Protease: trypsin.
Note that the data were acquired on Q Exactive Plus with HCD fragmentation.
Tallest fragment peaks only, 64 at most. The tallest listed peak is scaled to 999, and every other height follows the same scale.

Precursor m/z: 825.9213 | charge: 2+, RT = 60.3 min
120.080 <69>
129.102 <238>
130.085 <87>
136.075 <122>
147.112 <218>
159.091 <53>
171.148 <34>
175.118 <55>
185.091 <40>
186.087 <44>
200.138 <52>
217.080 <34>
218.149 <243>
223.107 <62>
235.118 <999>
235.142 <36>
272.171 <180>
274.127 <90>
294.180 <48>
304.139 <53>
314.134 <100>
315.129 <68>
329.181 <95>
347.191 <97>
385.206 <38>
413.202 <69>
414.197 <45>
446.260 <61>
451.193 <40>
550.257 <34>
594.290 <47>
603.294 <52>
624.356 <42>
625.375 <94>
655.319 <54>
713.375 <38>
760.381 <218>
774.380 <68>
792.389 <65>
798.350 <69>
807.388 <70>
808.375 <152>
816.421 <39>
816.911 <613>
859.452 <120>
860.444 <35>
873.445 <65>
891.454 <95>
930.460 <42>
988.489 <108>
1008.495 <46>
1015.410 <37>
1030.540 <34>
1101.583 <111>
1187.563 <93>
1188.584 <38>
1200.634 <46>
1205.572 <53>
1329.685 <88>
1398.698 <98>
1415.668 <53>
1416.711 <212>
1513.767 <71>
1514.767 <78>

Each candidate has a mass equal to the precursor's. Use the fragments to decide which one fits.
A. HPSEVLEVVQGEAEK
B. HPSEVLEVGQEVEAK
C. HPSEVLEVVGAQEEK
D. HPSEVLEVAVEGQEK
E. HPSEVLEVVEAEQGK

Answer: B, HPSEVLEVGQEVEAK. Matched b and y ions: 15 for A, 19 for B, 14 for C, 14 for D and 14 for E.

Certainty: firm, 99%
Fragment ions:
235.118 → b2
816.911 → precursor-H2O++
218.149 → y2
129.102 → y1-H2O
147.112 → y1
760.381 → y7
1416.711 → y13
859.452 → y8
1101.583 → y10
988.489 → y9
314.134 → int. PSE
1398.698 → y13-H2O
347.191 → y3
891.454 → b8
329.181 → y3-H2O
1187.563 → b11-H2O
1329.685 → y12
130.085 → y1-NH3
1514.767 → y14 iso1
1513.767 → y14
413.202 → int. PSEV
774.380 → b7-H2O
315.129 → int. GQE
792.389 → b7
873.445 → b8-H2O
446.260 → y4
304.139 → b3-H2O
1415.668 → b13-H2O
1205.572 → b11
200.138 → y2-H2O
603.294 → b11++
594.290 → b11-H2O++
1200.634 → y11
414.197 → int. EVGQ
186.087 → int. GQ
930.460 → b9-H2O
185.091 → int. PS
451.193 → b4
217.080 → int. SE
550.257 → b5